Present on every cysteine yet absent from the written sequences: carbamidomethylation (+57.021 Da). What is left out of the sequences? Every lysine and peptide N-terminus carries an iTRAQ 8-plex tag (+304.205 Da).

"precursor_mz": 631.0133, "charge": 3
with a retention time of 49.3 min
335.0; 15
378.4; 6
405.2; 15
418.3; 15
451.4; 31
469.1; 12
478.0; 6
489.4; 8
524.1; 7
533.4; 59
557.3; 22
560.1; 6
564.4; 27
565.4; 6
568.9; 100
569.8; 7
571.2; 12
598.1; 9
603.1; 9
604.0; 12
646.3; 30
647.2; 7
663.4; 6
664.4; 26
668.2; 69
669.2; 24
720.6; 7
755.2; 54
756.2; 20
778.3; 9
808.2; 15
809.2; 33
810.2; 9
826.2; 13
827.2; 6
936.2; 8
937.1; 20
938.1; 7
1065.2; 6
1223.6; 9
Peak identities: y7++ 378.4 | b1 418.3 | y9++ 478.0 | b2 or b6++ 533.4 | b7++ 568.9 | y5 571.2 | b8-H2O++ 603.1 | b3 646.3 | b3 isotope 647.2 | y6 668.2 | y6 isotope 669.2 | y7 755.2 | y7 isotope 756.2 | b4 809.2 | b4 isotope 810.2 | y8 826.2 | y8 isotope 827.2 | b8 1223.6
Top hit: IDLYQQASPPDALR [almost certain, 99%]
Chemical formula: C77[13C]7H135N22[15N]O26; Matched intensity: 63%; Bonds covered: 8 of 13

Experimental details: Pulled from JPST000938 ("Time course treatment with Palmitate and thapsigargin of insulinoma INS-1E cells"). This one is from Rattus rattus. Recorded for this sample: material: INS-1E insulinoma cells; strain: INS-1E. Digestion: trypsin. The peptide ions were fragmented by CID; the mass spectrometer was LTQ Orbitrap Velos. Fragment tolerance: 0.5 m/z.